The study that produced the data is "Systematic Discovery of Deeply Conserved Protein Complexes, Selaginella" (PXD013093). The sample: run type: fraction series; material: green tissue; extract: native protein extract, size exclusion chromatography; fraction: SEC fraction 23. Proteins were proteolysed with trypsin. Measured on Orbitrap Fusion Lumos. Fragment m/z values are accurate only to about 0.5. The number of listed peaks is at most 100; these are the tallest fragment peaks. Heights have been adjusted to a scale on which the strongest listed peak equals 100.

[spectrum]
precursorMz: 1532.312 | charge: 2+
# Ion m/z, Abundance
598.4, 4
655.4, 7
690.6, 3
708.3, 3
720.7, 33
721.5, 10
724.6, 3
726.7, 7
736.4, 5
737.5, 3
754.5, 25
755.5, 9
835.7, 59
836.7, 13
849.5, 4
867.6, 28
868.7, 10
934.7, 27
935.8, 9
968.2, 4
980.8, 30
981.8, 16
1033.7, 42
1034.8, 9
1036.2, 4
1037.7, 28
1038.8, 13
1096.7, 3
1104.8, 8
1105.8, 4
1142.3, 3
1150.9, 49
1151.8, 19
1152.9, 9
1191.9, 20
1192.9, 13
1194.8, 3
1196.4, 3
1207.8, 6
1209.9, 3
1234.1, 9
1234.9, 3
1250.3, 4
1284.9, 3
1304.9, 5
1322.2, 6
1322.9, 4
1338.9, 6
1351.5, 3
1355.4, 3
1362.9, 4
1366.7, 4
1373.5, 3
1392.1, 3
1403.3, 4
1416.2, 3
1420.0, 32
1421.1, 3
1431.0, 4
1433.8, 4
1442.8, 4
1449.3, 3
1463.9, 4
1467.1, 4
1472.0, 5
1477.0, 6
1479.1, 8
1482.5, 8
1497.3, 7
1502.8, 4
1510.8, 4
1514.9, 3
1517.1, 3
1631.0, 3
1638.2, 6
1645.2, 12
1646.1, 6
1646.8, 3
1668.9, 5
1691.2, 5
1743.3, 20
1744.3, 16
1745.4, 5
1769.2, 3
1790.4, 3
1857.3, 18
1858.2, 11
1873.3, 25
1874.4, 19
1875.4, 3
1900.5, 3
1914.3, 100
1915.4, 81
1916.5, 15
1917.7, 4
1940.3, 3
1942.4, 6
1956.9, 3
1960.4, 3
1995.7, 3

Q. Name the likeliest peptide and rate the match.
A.
1. [-17.0265]-QEDLEGVLLGIGNPLLDISAVVDPSFLEK	0.99

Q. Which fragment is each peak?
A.
598.4,b5
655.4,b6
720.7,y6
721.5,y6 isotope
726.7,a7
754.5,b7
755.5,b7 isotope
835.7,y7
836.7,y7 isotope
867.6,b8
868.7,b8 isotope
934.7,y8
935.8,y8 isotope
980.8,b9
981.8,b9 isotope
1033.7,y9
1034.8,y9 isotope
1037.7,b10
1038.8,b10 isotope
1104.8,y10
1105.8,y10 isotope
1150.9,b11
1151.8,b11 isotope
1191.9,y11
1192.9,y11 isotope
1207.8,b12
1234.1,y24++
1420.0,y13
1421.1,y13 isotope
1645.2,b16
1743.3,y16
1744.3,y16 isotope
1857.3,y17
1858.2,y17 isotope
1873.3,b18
1874.4,b18 isotope
1914.3,y18
1915.4,y18 isotope
1960.4,b19